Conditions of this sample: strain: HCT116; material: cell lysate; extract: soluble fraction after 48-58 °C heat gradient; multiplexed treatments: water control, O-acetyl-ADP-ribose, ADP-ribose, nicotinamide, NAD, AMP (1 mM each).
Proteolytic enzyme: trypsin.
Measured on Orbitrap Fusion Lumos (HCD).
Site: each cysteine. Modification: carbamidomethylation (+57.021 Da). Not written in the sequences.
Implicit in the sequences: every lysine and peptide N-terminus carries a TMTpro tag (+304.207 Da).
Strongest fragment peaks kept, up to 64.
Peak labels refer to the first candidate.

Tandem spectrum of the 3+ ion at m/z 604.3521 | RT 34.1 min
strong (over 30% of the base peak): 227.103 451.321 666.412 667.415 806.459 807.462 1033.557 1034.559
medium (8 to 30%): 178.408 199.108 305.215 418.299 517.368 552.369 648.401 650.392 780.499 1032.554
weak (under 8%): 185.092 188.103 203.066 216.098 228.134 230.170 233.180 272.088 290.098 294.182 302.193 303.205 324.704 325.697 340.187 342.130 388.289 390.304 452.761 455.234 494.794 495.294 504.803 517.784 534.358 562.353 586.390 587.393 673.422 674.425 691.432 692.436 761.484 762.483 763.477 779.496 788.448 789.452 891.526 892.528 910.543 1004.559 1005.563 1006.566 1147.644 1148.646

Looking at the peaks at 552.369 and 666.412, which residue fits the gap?
A difference of 114.043 is observed; it matches asparagine (N), residue mass 114.043.

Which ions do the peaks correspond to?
{"y1 +K": 451.321, "y2 +T": 552.369, "y3 +N": 666.412, "y4 +I": 779.496, "b1 +L": 418.299, "b2 +V": 517.368, "b4 +SS": 691.432, "b5 +D": 806.459, "b7 +PE": 1032.554, "y2-H2O": 534.358, "y3-H2O": 648.401, "y3-H2O²⁺": 324.704, "y4-H2O": 761.484, "b3-H2O": 586.390, "b4-H2O": 673.422, "b5-H2O": 788.448, "a1": 390.304, "a7": 1004.559, "SSD-H2O internal": 272.088, "SSD internal": 290.098, "PEI internal": 340.187, "DPE internal": 342.130, "intact tag": 305.215}

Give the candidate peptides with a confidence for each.
LVSSDPEINTK (confident, 99%)